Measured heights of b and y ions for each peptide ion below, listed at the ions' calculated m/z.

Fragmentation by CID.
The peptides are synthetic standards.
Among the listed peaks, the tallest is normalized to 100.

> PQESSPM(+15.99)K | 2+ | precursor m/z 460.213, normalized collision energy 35
147.113 2 y1
226.119 38 b2
294.148 3 y2
347.657 6 y6 2+
355.161 19 b3
391.201 8 y3
442.193 54 b4
529.225 4 b5
565.265 21 y5
626.278 1 b6
694.308 100 y6
773.313 8 b7
822.366 10 y7

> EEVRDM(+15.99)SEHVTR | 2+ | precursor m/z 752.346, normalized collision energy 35
259.092 1 b2
276.167 1 y2
358.161 1 b3
375.235 1 y3
495.719 3 y8 2+
496.703 1 b8 2+
512.294 28 y4
514.262 3 b4
565.233 1 b9 2+
573.770 2 y9 2+
614.767 9 b10 2+
623.304 100 y10 2+
629.289 24 b5
641.337 1 y5
665.291 3 b11 2+
687.825 24 y11 2+
728.369 7 y6
776.324 1 b6
875.404 17 y7
990.431 4 y8
992.399 16 b8
1129.458 1 b9
1228.526 1 b10
1245.600 1 y10
1329.574 3 b11

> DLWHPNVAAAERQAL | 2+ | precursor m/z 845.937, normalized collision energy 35
229.118 1 b2
331.198 2 y3
415.198 2 b3
415.230 2 y8 2+
467.233 2 b8 2+
487.299 10 y4
538.270 3 b10 2+
552.257 19 b4
570.312 7 y11 2+
602.791 2 b11 2+
616.341 5 y5
638.841 15 y12 2+
649.309 3 b5
680.841 6 b12 2+
687.378 11 y6
758.416 10 y7
763.352 9 b6
780.389 65 b14 2+
788.423 52 y14 2+
829.453 23 y8
862.421 9 b7
928.521 9 y9
933.458 5 b8
1004.495 4 b9
1042.564 6 y10
1075.532 4 b10
1139.617 100 y11
1204.575 4 b11
1276.676 6 y12
1360.676 1 b12
1462.755 1 y13

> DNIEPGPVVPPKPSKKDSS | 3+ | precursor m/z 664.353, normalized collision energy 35
193.082 1 y2
230.077 7 b2
308.109 1 y3
326.169 1 y6 2+
343.161 6 b3
374.695 1 y7 2+
436.204 1 y4
472.204 9 b4
487.269 1 y9 2+
535.796 9 y10 2+
564.299 1 y5
569.257 1 b5
585.330 1 y11 2+
622.338 1 b12 2+
626.278 3 b6
634.864 1 y12 2+
651.331 1 y6
670.864 1 b13 2+
683.390 1 y13 2+
711.901 2 y14 2+
714.380 1 b14 2+
723.331 1 b7
748.384 1 y7
760.428 100 y15 2+
778.428 1 b15 2+
822.399 1 b8
824.949 27 y16 2+
842.475 1 b16 2+
876.479 1 y8
881.491 11 y17 2+
921.468 2 b9
938.512 1 y18 2+
943.505 1 b18 2+
973.531 1 y9
1018.520 1 b10
1070.584 1 y10
1115.573 1 b11

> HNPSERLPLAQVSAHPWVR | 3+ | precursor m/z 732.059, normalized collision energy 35
252.109 8 b2
274.187 1 y2
279.163 1 y4 2+
283.122 1 b5 2+
347.693 1 y5 2+
349.162 1 b3
383.211 1 y6 2+
426.727 1 y7 2+
436.194 1 b4
460.267 1 y3
466.241 1 b8 2+
476.262 3 y8 2+
522.783 2 b9 2+
540.291 1 y9 2+
557.319 9 y4
558.301 6 b10 2+
565.237 2 b5
575.809 1 y10 2+
622.331 7 b11 2+
632.352 4 y11 2+
671.865 9 b12 2+
694.378 11 y5
715.381 19 b13 2+
721.338 11 b6
737.420 1 y13 2+
765.415 2 y6
815.470 4 y14 2+
834.422 2 b7
852.448 6 y7
867.955 1 b16 2+
923.508 3 y16 2+
931.474 2 b8
951.516 4 y8
960.995 3 b17 2+
972.034 100 y17 2+
1010.529 1 b18 2+
1029.056 22 y18 2+
1044.558 1 b9
1079.574 1 y9
1115.596 2 b10
1150.612 1 y10
1243.654 1 b11
1342.723 1 b12
1360.748 1 y12
1473.833 1 y13
1500.792 1 b14

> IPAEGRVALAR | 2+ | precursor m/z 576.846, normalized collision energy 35
175.119 17 y1
211.144 6 b2
246.156 6 y2
265.176 1 y5 2+
282.181 2 b3
343.227 4 y6 2+
359.240 6 y3
362.211 3 b7 2+
371.738 100 y7 2+
397.730 8 b8 2+
411.224 8 b4
430.277 12 y4
436.259 7 y8 2+
454.272 9 b9 2+
468.245 4 b5
471.778 14 y9 2+
520.304 75 y10 2+
529.346 22 y5
624.346 7 b6
685.447 1 y6
723.415 4 b7
742.468 9 y7
794.452 9 b8
871.511 3 y8
907.536 10 b9
942.548 4 y9
978.573 54 b10
1039.601 2 y10

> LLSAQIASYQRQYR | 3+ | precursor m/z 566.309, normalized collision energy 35
175.119 1 y1
227.175 6 b2
233.624 1 y3 2+
311.675 1 y4 2+
314.207 1 b3
338.182 1 y2
375.704 1 y5 2+
385.245 1 b4
457.236 1 y6 2+
466.241 3 y3
500.752 3 y7 2+
513.303 1 b5
536.270 4 y8 2+
592.812 7 y9 2+
616.343 1 b11 2+
622.342 1 y4
626.387 1 b6
656.841 10 y10 2+
680.373 1 b12 2+
692.360 4 y11 2+
697.424 1 b7
735.876 100 y12 2+
750.401 1 y5
761.904 1 b13 2+
784.456 1 b8
792.418 5 y13 2+
913.464 1 y6
947.520 1 b9
1000.496 1 y7
1075.578 1 b10
1583.829 1 y13

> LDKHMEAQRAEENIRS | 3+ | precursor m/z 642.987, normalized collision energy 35
188.121 1 y3 2+
229.118 1 b2
245.143 1 y4 2+
262.151 1 y2
313.160 1 b5 2+
357.213 1 b3
374.185 1 y6 2+
375.235 1 y3
377.681 1 b6 2+
409.704 1 y7 2+
413.200 1 b7 2+
477.229 2 b8 2+
487.754 1 y8 2+
489.278 2 y4
494.272 1 b4
551.784 1 y9 2+
555.280 2 b9 2+
587.302 13 y10 2+
590.798 4 b10 2+
618.321 2 y5
625.313 8 b5
651.823 10 y11 2+
655.320 1 b11 2+
717.344 24 y12 2+
719.841 1 b12 2+
747.363 1 y6
754.355 2 b6
776.862 4 b13 2+
785.873 100 y13 2+
818.400 2 y7
825.392 1 b7
833.404 1 b14 2+
849.921 4 y14 2+
907.434 2 y15 2+
911.455 1 b15 2+
953.451 1 b8
974.501 1 y8
1109.552 1 b9
1173.597 1 y10
1180.589 1 b10
1309.632 1 b11
1552.717 1 b13

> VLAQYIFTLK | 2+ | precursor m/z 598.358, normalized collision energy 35
213.160 26 b2
260.197 3 y2
284.197 9 b3
361.245 14 y3
392.734 1 y6 2+
412.255 8 b4
456.763 2 y7 2+
492.282 21 y8 2+
508.313 29 y4
548.824 9 y9 2+
575.319 12 b5
621.397 21 y5
688.403 14 b6
784.460 42 y6
835.471 7 b7
912.519 27 y7
936.519 2 b8
983.556 100 y8
1049.603 3 b9
1096.640 3 y9

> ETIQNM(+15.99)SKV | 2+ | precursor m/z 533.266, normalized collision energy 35
231.098 5 b2
246.181 16 y2
333.213 19 y3
344.182 5 b3
361.679 19 y6 2+
418.221 29 y7 2+
468.745 15 y8 2+
472.240 20 b4
474.726 100 b8 2+
480.249 42 y4
586.283 3 b5
594.292 59 y5
722.350 45 y6
733.319 7 b6
820.351 21 b7
835.434 10 y7
936.482 2 y8

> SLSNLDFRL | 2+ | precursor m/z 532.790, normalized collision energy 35
201.123 27 b2
288.155 26 b3
288.203 26 y2
332.195 1 y5 2+
389.216 3 y6 2+
402.198 7 b4
432.732 35 y7 2+
435.271 34 y3
467.243 85 b8 2+
489.274 4 y8 2+
515.282 44 b5
550.298 75 y4
630.309 15 b6
663.382 21 y5
777.378 23 b7
777.425 23 y6
864.457 100 y7
933.479 8 b8
977.541 1 y8

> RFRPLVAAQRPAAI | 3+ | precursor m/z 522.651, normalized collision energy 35
203.139 14 y2
230.643 19 b3 2+
264.169 1 y5 2+
274.176 2 y3
279.169 7 b4 2+
304.177 10 b2
328.198 4 y6 2+
335.711 20 b5 2+
363.716 5 y7 2+
371.229 67 y4
385.245 18 b6 2+
420.764 30 b7 2+
448.769 75 y9 2+
456.282 70 b8 2+
460.278 21 b3
505.311 27 y10 2+
527.330 9 y5
553.838 6 y11 2+
557.331 2 b4
598.362 61 b10 2+
631.888 21 y12 2+
655.389 43 y6
670.415 4 b5
682.407 17 b12 2+
705.422 60 y13 2+
717.926 16 b13 2+
726.426 67 y7
769.483 3 b6
797.463 100 y8
840.520 2 b7
896.531 36 y9
911.557 2 b8
1009.615 2 y10
1039.616 2 b9
1106.668 25 y11

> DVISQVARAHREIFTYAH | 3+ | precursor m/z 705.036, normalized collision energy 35
215.103 1 b2
227.114 1 y2
246.116 1 y4 2+
328.187 1 b3
376.192 1 y6 2+
390.177 1 y3
415.219 1 b4
435.246 1 b8 2+
491.225 1 y4
539.294 1 b10 2+
543.277 1 b5
587.294 1 y9 2+
617.344 1 b11 2+
622.812 2 y10 2+
638.293 2 y5
642.346 1 b6
681.865 4 b12 2+
713.383 1 b7
736.381 1 y12 2+
738.408 1 b13 2+
751.377 1 y6
785.916 1 y13 2+
811.942 2 b14 2+
849.945 2 y14 2+
862.466 6 b15 2+
869.484 1 b8
880.420 1 y7
893.461 7 y15 2+
940.521 1 b9
943.997 26 b16 2+
950.003 7 y16 2+
979.516 100 b17 2+
999.537 1 y17 2+
1036.521 1 y8
1077.580 1 b10
1173.580 1 y9
1233.681 1 b11
1244.617 1 y10
1362.724 1 b12
1400.718 1 y11
1471.755 1 y12

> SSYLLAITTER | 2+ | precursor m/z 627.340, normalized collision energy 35
175.071 1 b2
175.119 1 y1
304.162 14 y2
310.174 1 y5 2+
338.135 11 b3
345.693 1 y6 2+
402.235 1 y7 2+
405.209 53 y3
451.219 21 b4
458.777 1 y8 2+
506.257 80 y4
540.308 18 y9 2+
564.303 48 b5
583.824 1 y10 2+
619.341 52 y5
635.340 24 b6
690.378 100 y6
748.424 59 b7
803.462 53 y7
849.472 40 b8
916.546 15 y8
950.519 6 b9
1079.562 6 b10
1079.609 6 y9
1166.642 1 y10